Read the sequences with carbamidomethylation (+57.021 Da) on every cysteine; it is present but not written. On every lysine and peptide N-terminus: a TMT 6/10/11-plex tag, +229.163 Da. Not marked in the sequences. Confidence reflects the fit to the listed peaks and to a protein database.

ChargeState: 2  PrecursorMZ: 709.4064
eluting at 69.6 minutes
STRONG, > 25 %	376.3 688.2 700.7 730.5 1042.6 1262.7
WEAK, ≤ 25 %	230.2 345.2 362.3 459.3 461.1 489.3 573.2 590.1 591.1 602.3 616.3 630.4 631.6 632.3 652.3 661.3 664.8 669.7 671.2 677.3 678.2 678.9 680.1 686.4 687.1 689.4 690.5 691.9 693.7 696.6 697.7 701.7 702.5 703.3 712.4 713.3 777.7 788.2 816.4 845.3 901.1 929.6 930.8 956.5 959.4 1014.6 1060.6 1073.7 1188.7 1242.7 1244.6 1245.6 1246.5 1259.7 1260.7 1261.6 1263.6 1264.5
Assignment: DNNDQLLK (99%)
Elemental formula: C55[13C]8H106N14[15N]2O20 | Calculated mass: 1416.7978 Da | Precursor mass error: +0.3 ppm | Matched intensity: 63% | Bond coverage: 7 of 7 | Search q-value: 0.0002 | Order not shown by the fragments: none
Marked peaks: b1 (345.2), y1 (376.3), b2 (459.3), y2 (489.3), b3 (573.2), y3 (602.3), b4-NH3 (671.2), b4 (688.2), prec-H2O^2 (700.7), y4-NH3 (713.3), y4 (730.5), b5 (816.4), b6 (929.6), y6 (959.4), a7 (1014.6), b7 (1042.6), y7 (1073.7)

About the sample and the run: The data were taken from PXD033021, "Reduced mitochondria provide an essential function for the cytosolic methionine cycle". Material from Paratrimastix pyriformis was analysed. Enzyme: trypsin. Acquired on Orbitrap Fusion with CID. The fragment scans are low resolution (about ±0.5 m/z).